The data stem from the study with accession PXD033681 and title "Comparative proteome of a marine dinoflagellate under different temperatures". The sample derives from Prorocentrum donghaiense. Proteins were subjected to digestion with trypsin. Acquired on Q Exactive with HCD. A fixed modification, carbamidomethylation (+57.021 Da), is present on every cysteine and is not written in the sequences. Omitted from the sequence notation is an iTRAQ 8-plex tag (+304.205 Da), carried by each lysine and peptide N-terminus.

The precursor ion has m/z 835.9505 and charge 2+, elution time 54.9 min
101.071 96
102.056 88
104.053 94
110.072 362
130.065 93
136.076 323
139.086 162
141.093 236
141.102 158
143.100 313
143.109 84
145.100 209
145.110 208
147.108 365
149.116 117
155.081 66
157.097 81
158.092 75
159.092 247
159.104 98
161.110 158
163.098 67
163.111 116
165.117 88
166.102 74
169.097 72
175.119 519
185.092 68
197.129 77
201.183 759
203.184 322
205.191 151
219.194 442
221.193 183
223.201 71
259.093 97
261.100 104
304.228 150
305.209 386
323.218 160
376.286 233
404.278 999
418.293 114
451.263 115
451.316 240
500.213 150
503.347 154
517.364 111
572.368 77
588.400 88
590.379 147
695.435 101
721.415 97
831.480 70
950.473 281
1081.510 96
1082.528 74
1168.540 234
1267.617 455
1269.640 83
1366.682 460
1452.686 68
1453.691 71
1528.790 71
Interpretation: VVSMPSWELYR
Certainty: fairly high, 90%
Other contenders: none
Modified residues: only the fixed ones; Molecular formula: C70[13C]7H119N18[15N]O20S; Monoisotopic mass: 1669.8805 Da; Precursor mass error: +3.6 ppm; Bond coverage: 6 of 10; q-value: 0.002; Neutral mass: 1669.886 Da; Residues the ladder does not order: P5-E8, L9-Y10
Fragment ions:
b_1 404.28
y_1 175.12
y_10 1267.62
cleaved tag 305.21
Y immonium 136.08
y_7 950.47
W immonium 159.09
y_9 1168.54
a_1 376.29
b_2 503.35
int. PSWE 500.21
b_3 590.38
y_3 451.26
b_4 721.42
y_8 1081.51
M immonium 104.05
E immonium 102.06
b_3-H2O 572.37
y_1-NH3 158.09